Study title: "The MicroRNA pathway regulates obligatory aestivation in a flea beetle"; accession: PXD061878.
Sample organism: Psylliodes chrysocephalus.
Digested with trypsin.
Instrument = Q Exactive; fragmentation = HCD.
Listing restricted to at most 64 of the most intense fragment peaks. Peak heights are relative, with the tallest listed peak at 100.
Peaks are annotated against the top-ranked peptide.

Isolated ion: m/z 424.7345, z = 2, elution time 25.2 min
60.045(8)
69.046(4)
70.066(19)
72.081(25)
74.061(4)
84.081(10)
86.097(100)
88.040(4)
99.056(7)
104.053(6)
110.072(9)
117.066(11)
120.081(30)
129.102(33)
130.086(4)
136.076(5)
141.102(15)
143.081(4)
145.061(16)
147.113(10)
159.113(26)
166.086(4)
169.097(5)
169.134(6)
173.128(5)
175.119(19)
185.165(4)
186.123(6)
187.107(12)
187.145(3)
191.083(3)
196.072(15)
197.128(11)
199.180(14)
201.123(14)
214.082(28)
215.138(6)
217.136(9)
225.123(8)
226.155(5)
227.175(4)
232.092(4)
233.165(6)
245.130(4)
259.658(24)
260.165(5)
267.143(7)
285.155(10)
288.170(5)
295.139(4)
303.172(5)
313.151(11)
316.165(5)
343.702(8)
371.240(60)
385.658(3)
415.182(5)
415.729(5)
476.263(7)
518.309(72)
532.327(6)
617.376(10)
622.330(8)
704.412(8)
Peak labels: imm(S) = 60.045, imm(P) = 70.066, imm(V) = 72.081, a2 = 117.066, imm(F) = 120.081, b2 = 145.061, int. SV-28 = 159.113, int. SV-18 = 169.097, int. PV-28 = 169.134, y1 = 175.119, int. SV = 187.107, int. PV = 197.128, b3-18 = 214.082, b3 = 232.092, int. FP = 245.130, y4^2 = 259.658, b4-18 = 313.151, y6-18^2 = 343.702, y3 = 371.240, precursor-18^2 = 415.729, y4 = 518.309, y5 = 617.376, y6 = 704.412
Call: GSSVFPVR
Probability correct: 99%
Modified residues: none
Chemical formula: C38H61N11O11
Monoisotopic mass: 847.4552 Da
Cleavages seen: 5 of 7
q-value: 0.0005
Protein match: CN hydrolase domain-containing protein (PSYICH_LOCUS14671, A0A9P0D7Q9)
Protein positions: 292-299
Species: Psylliodes chrysocephalus
Precursor neutral mass: 847.454 Da